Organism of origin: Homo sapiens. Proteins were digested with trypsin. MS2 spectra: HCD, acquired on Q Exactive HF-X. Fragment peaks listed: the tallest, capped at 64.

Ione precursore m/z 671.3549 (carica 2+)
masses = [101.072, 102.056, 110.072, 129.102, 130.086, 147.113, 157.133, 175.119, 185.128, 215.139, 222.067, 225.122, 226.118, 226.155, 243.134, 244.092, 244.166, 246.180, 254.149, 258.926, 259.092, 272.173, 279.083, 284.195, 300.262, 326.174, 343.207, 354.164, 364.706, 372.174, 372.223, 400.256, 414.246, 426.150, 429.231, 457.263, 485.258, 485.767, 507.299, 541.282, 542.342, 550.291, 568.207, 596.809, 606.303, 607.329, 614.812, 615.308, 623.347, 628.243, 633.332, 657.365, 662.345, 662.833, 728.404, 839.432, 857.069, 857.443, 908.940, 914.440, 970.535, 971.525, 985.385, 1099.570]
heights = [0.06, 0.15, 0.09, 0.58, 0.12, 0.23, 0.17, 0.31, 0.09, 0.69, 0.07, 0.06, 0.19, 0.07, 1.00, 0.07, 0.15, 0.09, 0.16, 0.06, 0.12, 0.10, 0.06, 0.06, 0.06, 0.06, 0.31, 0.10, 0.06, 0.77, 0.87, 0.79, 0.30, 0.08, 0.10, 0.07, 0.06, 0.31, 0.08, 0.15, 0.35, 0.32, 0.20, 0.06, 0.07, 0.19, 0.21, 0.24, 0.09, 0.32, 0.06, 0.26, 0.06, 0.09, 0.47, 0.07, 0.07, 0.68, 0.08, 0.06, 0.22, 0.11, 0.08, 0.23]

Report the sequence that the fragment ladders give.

Given a precursor m/z of 671.3549 and a charge of 2+, the neutral mass equals 1340.695 Da.

y fragments, read from the C-terminus, starting with one water and one proton (19.018):
y1 175.119: +156.101 = R
y3 343.207: +168.088 = tentatively A + P, order unknown
y4 414.246: +71.039 = A
y5 542.342: +128.096 = K
y6 657.365: +115.023 = D
y7 728.404: +71.039 = A
y8 857.443: +129.039 = E
y9 970.535: +113.092 = L/I
y10 1099.570: +129.035 = E
Beyond the last y ion, up to the whole peptide (MH+): 242.13 = tentatively E + L/I, or K + N, order unknown

In the b series, reading runs from the N-terminus and begins at a proton (1.007):
b2 243.134: +242.127 = tentatively E + L/I, or K + N, order unknown
b3 372.174: +129.040 = E
b4 485.258: +113.084 = L/I

These steps get as far as [242.127]ELEADKA[168.088]R, leaving the gaps open. Mass does not tell L from I, so L stands for either.

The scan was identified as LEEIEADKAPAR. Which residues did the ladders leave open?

The gap of 242.127 is LE, calculated 242.127.
The gap of 168.088 is PA, calculated 168.090.
Whole peptide: calculated 1340.694 Da, measured 1340.695.

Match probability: 0.99
Peak labels: imm(E) 102.056 | y1 175.119 | a2 215.139 | b2-H2O 225.122 | b2 243.134 | int(EE) 259.092 | y3 343.207 | b3-H2O 354.164 | y7++ 364.706 | b3 372.174 | y4 414.246 | y8++ 429.231 | a4 457.263 | b4 485.258 | y9++ 485.767 | y10-H2O++ 541.282 | y5 542.342 | y10++ 550.291 | y11-NH3++ 606.303 | y11++ 614.812 | y11++ M+1 615.308 | y6 657.365 | precursor-H2O++ 662.345 | precursor-NH3++ 662.833 | y7 728.404 | y8-H2O 839.432 | y8 857.443 | y9 970.535 | y10 1099.570